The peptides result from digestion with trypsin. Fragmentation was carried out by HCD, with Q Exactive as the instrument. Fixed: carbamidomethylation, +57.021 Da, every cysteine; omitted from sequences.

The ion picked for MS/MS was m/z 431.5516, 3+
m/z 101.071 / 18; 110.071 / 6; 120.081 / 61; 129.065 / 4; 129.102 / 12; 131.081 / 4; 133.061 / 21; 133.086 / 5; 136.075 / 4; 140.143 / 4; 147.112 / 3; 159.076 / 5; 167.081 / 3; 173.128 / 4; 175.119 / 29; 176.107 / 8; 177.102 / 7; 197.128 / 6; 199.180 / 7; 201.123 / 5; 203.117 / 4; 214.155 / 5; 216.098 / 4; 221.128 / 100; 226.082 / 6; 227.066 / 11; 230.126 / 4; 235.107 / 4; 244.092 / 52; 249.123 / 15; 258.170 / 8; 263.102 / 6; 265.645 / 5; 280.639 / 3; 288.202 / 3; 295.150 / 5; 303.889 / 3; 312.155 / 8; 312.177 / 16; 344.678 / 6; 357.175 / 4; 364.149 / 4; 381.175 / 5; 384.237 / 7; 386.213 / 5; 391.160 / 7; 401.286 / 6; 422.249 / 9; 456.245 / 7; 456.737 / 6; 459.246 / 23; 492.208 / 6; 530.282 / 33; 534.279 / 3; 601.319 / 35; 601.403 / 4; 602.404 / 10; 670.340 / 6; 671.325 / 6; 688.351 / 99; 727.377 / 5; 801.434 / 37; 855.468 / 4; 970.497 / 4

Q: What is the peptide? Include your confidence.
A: TFDQISAAFHR
Confidence: very strong
Alternatives: none in contention

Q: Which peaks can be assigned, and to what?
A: 101.07 [imm Q] | 110.07 [imm H] | 120.08 [imm F] | 131.08 [int. SA-CO] | 159.08 [int. SA] | 173.13 [int. IS-CO] | 175.12 [y1] | 201.12 [int. IS] | 216.10 [int. DQ-CO] | 221.13 [a2] | 230.13 [y3²⁺] | 235.11 [int. FD-CO] | 244.09 [int. DQ] | 249.12 [b2] | 263.10 [int. FD] | 265.65 [y4²⁺] | 295.15 [y2-NH3] | 312.18 [y2] | 344.68 [y6²⁺] | 357.18 [int. DQI] | 364.15 [b3] | 391.16 [int. FDQ] | 456.25 [y8-H2O²⁺] | 456.74 [y8-NH3²⁺] | 459.25 [y3] | 492.21 [b4] | 530.28 [y4] | 601.32 [y5] | 670.34 [y6-H2O] | 671.33 [y6-NH3] | 688.35 [y6] | 801.43 [y7]

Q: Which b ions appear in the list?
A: b2, b3 and b4.

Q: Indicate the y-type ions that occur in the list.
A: y1, y2, y3, y4, y5, y6 and y7.

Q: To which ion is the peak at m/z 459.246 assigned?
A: At m/z 459.246 the ion is y3, which denotes the last 3 residues (FHR), charge 1+.

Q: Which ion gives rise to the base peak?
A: Ion a2 is the peak at m/z 221.128: the first 2 residues (TF), charge 1+, minus CO.